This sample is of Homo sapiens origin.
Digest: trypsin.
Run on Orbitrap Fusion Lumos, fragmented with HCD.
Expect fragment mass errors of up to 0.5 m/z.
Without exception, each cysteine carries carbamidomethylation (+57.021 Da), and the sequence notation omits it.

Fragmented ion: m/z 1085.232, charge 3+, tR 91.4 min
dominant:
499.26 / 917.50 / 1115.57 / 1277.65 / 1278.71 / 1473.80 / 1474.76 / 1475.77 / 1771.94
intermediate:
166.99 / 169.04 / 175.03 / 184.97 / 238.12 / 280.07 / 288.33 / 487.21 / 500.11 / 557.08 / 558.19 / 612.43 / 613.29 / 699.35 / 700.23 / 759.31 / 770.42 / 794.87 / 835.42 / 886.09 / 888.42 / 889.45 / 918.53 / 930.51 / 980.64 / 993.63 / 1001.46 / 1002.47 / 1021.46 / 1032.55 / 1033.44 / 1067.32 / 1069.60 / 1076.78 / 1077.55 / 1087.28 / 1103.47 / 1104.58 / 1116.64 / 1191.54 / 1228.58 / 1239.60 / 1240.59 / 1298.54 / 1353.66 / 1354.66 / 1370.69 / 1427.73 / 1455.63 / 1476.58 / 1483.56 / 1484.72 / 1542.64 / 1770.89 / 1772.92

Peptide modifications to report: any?
No, there is none to report.

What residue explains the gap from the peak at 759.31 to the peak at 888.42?
Spacing 129.11 -> glutamate (E), residue mass 129.04.

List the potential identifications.
ASSQLSGQELNPSALPSLPVSSADFASLPNLR (confidence 99%)

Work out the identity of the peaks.
ion	m/z
y1	175.03
y2	288.33
b5	487.21
y4	499.26
y4 iso1	500.11
y5	612.43
y6	699.35
b8	759.31
y7	770.42
y17²⁺	886.09
b9	888.42
b9 iso1	889.45
y8	917.50
y8 iso1	918.53
b19-H2O²⁺	930.51
b10	1001.46
y20²⁺	1021.46
y9	1032.55
y9 iso1	1033.44
y10	1103.47
b11	1115.57
b11 iso1	1116.64
y12	1277.65
b14-NH3	1353.66
b14-NH3 iso1	1354.66
b14	1370.69
y14	1473.80
b30-H2O²⁺	1474.76
y17	1770.89

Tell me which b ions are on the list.
b5, b8, b9, b10, b11 and b14.

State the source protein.
Muscular LMNA-interacting protein (MLIP, Q5VWP3), residues 627 to 658.

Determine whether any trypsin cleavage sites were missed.
None were missed.